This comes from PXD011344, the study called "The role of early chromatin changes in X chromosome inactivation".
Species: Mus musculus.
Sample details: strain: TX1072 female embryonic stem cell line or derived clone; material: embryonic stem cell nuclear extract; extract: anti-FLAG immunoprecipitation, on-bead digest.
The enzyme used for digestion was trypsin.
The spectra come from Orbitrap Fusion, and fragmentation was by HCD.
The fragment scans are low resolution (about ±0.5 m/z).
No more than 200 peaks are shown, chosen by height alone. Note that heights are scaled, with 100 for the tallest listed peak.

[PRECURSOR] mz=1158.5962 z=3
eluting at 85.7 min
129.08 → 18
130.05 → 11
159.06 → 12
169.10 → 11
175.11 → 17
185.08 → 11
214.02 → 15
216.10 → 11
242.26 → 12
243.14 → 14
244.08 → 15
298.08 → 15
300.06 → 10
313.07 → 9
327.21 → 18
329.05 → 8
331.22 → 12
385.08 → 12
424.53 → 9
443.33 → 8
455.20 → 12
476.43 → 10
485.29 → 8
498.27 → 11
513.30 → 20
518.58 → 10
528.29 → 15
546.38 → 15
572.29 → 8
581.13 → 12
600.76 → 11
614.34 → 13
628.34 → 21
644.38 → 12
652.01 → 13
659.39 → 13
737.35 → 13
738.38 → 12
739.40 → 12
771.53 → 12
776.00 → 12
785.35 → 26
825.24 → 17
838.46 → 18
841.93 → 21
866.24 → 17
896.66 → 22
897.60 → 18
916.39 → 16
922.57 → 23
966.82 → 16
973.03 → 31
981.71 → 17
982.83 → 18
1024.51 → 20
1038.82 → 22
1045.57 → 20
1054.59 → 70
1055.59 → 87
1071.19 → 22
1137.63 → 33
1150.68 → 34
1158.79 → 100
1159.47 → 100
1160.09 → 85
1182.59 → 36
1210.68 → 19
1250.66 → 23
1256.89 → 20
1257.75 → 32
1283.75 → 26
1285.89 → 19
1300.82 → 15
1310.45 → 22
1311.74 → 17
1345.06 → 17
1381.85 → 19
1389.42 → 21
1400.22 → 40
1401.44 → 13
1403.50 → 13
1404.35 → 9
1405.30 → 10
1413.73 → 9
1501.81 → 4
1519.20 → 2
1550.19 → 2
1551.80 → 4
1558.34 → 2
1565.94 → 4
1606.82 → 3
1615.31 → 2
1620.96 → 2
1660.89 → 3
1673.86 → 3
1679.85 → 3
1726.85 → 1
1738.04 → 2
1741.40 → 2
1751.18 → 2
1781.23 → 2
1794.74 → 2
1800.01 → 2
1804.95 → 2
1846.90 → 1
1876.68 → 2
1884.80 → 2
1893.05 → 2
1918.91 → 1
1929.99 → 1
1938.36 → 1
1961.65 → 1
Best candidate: VNIADPDIQSEVSVQSPEAIAQQPAQVLSQSPK
P(correct): 0.99
PTMs: none; Explained intensity: 24%; Cleavages seen: 12 of 32; Protein: ATP-dependent DNA helicase Q4 (Recql4, Q75NR7); Neutral mass: 3472.767 Da; Residues whose order the peaks leave open: V1-N2, A4-D5, P6-I8, Q9-S16, P17-E18, A19-I20, A21-Q23, P24-V27, S29-Q30, P32-K33
Assignments: 244.08 (y2); 331.22 (y3); 546.38 (y5); 659.39 (y6); 1054.59 (y10); 1381.85 (y13); 1565.94 (y15); 896.66 (y17(2+)); 214.02 (b2); 327.21 (b3); 513.30 (b5); 838.46 (b8); 841.93 (b16(2+)); 1210.68 (b23(2+)); 129.08 (y1-18); 313.07 (y3-18); 981.71 (b19-18(2+)); 1285.89 (b25-18(2+)); 1606.82 (b31-18(2+)); 485.29 (a5); 528.29 (y5-18 or y10(2+)); 1137.63 (b22-18(2+) or y22-18(2+)); 1182.59 (y11 or b11)